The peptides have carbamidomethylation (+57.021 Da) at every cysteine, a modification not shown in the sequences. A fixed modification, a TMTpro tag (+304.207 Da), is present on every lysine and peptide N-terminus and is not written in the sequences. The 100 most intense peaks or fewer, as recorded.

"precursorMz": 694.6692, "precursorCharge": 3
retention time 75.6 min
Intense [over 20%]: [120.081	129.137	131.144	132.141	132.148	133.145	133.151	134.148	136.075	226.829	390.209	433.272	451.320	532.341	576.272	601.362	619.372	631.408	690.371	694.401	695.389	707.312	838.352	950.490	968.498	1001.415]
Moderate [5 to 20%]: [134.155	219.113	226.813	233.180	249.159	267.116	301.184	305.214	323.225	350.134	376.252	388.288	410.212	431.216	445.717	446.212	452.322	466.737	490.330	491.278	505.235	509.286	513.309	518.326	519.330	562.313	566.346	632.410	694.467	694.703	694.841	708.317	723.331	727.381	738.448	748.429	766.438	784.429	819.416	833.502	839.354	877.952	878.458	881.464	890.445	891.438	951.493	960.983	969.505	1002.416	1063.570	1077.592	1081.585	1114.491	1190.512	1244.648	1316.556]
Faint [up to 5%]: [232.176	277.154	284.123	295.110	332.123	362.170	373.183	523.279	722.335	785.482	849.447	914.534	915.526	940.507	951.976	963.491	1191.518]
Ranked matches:
* QVSFN[Deamidated]SIYMMADSGAR (confidence 99%)
Calculated monoisotopic mass: 2080.9883 Da
Mass error: -1.2 ppm
Matched intensity: 62%
Bonds covered: 12 of 15
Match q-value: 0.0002
Observed mass: 2080.986 Da
Fragment matches: 120.081 -> imm. F, 129.137 -> tag reporter, 131.144 -> tag reporter, 132.141 -> tag reporter, 132.148 -> tag reporter, 133.145 -> tag reporter, 133.151 -> tag reporter, 134.148 -> tag reporter, 134.155 -> tag reporter, 136.075 -> imm. Y, 249.159 -> internal-IY-CO, 267.116 -> internal-YM-CO, 277.154 -> internal-IY, 295.110 -> internal-YM, 305.214 -> cleaved tag, 332.123 -> internal-SFN[Deamidated]-H2O, 350.134 -> internal-SFN[Deamidated], 373.183 -> y4-NH3, 390.209 -> y4, 433.272 -> b1, 505.235 -> y5, 532.341 -> b2, 576.272 -> y6, 601.362 -> b3-H2O, 619.372 -> b3, 707.312 -> y7, 708.317 -> y7 M+1, 738.448 -> a4, 748.429 -> b4-H2O, 766.438 -> b4, 838.352 -> y8, 839.354 -> y8 M+1, 881.464 -> b5, 940.507 -> a6, 950.490 -> b6-H2O, 951.493 -> b6-H2O M+1, 968.498 -> b6, 969.505 -> b6 M+1, 1001.415 -> y9, 1002.416 -> y9 M+1, 1063.570 -> b7-H2O, 1081.585 -> b7, 1114.491 -> y10, 1244.648 -> b8, 1316.556 -> y12

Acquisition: Protease: trypsin. MS/MS acquired on Orbitrap Fusion Lumos.